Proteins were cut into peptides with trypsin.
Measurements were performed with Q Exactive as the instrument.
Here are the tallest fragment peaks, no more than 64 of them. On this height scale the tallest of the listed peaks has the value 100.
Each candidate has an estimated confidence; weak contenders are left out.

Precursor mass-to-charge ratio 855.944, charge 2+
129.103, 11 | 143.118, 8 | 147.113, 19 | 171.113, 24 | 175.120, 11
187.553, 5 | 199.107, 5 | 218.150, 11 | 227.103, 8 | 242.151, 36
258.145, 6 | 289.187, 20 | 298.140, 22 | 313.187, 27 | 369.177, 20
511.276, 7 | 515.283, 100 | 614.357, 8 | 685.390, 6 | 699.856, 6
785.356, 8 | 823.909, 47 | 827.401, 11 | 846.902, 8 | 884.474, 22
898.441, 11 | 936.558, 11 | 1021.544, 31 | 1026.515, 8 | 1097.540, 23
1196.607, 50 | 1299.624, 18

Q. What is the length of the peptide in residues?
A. Its length is 17 residues.

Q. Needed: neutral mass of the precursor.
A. 1709.873 Da; that is (m/z − 1.00728) times 2.

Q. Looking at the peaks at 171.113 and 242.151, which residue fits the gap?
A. The interval measures 71.038 and matches alanine (A), residue mass 71.037.

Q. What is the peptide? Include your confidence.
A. GLAAVDYHAQAVPEAAK (99%)

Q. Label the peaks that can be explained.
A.
y5	515.283
b12	1196.607
b3	242.151
y10	1021.544
b4	313.187
b2	171.113
b11	1097.540
internal PEA	298.140
y3	289.187
internal PEAA	369.177
y1	147.113
y12	1299.624
y2	218.150
b9	898.441
b8	827.401
y1-H2O	129.103
y6	614.357
a2	143.118
internal PE	227.103
y10 2+	511.276
y7	685.390
y13 2+	699.856
internal PE-CO	199.107

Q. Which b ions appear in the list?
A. b2, b3, b4, b8, b9, b11 and b12.

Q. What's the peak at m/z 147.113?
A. m/z 147.113 is due to y1, that is, the last residue (K), charge 1+.

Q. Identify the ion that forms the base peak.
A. m/z 515.283 = y5; the last 5 residues (PEAAK), charge 1+.

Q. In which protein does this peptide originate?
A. Carboxyl-terminal protease (Pden_2508, A1B501), residues 440 to 456.